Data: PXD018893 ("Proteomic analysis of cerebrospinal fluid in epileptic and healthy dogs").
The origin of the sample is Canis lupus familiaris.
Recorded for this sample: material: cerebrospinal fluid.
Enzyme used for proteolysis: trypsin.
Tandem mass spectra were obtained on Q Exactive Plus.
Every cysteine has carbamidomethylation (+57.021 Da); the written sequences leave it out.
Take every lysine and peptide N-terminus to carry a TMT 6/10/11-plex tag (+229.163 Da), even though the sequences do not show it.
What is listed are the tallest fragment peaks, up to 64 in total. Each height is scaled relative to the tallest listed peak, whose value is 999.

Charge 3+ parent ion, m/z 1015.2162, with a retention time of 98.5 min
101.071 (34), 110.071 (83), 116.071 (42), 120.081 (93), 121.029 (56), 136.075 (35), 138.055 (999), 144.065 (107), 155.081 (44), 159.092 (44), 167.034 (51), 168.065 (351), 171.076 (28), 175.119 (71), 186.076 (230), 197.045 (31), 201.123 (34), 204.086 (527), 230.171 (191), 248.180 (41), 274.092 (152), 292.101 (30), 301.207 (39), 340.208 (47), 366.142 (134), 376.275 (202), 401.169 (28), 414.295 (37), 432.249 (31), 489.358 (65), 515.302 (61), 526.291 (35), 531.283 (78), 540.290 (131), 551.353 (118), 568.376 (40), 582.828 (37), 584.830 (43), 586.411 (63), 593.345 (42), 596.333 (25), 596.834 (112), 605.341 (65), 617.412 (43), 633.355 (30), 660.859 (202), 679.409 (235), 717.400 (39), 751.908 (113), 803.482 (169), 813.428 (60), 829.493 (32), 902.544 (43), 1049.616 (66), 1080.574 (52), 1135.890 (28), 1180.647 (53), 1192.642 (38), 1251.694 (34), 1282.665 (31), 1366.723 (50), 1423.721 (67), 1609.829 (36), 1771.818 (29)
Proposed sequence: ALHQPSSELQLSVGN[Deamidated]AMFVGEQLK at M+1
Match confidence: very likely, 90%
Runners-up: none in contention
PTMs: deamidation on N15
Chemical formula: C129[13C]8H222N32[15N]2O41S
Intensity explained: 39%
Protein match: Serpin family A member 3 (SERPINA3, A0A8P0NIS8)
Protein positions: 126-149
Species: Canis lupus
Observed mass: 3042.627 Da (M+1 peak)
Labelled peaks: 679.409 (b4), 660.859 (b10++), 376.275 (y1), 230.171 (whole tag), 803.482 (y5), 540.290 (b8++), 551.353 (b3), 751.908 (b12-H2O++), 596.834 (b9++), 120.081 (immonium F), 110.071 (immonium H), 531.283 (b8-H2O++), 1049.616 (y7), 489.358 (y2), 1180.647 (y8), 1366.723 (y10), 340.208 (b4++), 617.412 (y3), 902.544 (y6), 717.400 (b11++), 301.207 (b1), 1192.642 (b9), 414.295 (b2), 1609.829 (y13), 101.071 (immonium Q), 1251.694 (y9), 432.249 (b6++), 401.169 (PSSE internal)